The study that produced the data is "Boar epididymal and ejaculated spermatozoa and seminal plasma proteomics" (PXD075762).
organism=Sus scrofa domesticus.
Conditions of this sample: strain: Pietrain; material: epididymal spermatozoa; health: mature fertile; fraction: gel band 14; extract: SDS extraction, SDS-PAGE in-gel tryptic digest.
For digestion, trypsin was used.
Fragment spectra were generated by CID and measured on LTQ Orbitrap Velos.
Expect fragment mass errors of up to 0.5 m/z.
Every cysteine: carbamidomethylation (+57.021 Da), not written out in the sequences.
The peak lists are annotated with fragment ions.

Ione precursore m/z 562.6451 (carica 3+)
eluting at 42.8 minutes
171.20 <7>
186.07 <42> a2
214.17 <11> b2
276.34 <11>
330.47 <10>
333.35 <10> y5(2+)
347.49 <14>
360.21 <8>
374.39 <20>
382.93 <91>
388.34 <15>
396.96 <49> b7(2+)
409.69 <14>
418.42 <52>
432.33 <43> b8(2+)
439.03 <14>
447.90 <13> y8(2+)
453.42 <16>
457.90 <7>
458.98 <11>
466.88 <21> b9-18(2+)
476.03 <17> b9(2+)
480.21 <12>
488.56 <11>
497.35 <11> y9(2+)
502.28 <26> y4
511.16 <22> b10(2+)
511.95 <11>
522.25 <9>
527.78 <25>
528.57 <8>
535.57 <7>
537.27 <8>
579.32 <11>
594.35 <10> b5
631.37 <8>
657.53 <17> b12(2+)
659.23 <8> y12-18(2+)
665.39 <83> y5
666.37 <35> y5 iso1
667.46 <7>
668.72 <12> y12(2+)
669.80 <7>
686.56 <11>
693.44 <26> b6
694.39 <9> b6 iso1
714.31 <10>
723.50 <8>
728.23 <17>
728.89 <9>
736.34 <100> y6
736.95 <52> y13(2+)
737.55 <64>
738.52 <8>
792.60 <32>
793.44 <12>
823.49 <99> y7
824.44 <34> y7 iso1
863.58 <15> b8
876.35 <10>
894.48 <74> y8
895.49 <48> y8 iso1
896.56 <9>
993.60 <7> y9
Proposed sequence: NVHKDVVASAYEIIK [high]
Formula: C76H124N20O23
Explained intensity: 60%
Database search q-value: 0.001
Organism: Sus scrofa
Peptide ends: one end was not made by the enzyme
Order taken from the database: N1-V2, K4-D5, I13-K15